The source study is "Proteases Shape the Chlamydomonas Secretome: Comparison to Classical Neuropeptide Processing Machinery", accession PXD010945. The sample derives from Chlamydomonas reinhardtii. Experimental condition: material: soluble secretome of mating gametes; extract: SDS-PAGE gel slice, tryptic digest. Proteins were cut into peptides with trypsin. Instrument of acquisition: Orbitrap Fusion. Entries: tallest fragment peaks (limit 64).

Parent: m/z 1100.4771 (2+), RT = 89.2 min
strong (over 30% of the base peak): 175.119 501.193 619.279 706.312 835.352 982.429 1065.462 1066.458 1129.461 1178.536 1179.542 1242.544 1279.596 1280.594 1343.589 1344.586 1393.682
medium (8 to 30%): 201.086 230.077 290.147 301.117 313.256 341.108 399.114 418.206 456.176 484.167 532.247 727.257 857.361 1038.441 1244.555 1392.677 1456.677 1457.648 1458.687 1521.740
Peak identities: {"1280.594": "y(11)-CH4SO+i", "982.429": "y(8)", "706.312": "y(6)", "1279.596": "y(11)-CH4SO", "1129.461": "y(9)", "835.352": "y(7)", "1343.589": "y(11)", "1066.458": "y(9)-CH4SO+i", "1242.544": "y(10)", "1179.542": "y(10)-CH4SO+i", "175.119": "y(1)", "619.279": "y(5)", "1065.462": "y(9)-CH4SO", "501.193": "b(5)", "1178.536": "y(10)-CH4SO", "201.086": "b(2)", "532.247": "y(4)", "1392.677": "y(12)-CH4SO", "727.257": "b(7)-NH3", "1456.677": "y(12)", "290.147": "y(2)", "857.361": "b(8)", "301.117": "int DNA", "230.077": "int DN", "484.167": "b(5)-NH3", "418.206": "y(3)"}
Hits:
* AEDNADQLTLM[+15.9949]FESSNQDR 0.99
Mods: oxidation on M11; Elemental formula: C88H138N26O38S; Backbone bonds with an ion: 14 of 18; Organism: Chlamydomonas reinhardtii; Order not shown by the fragments: A1-E2, D3-A5, D6-Q7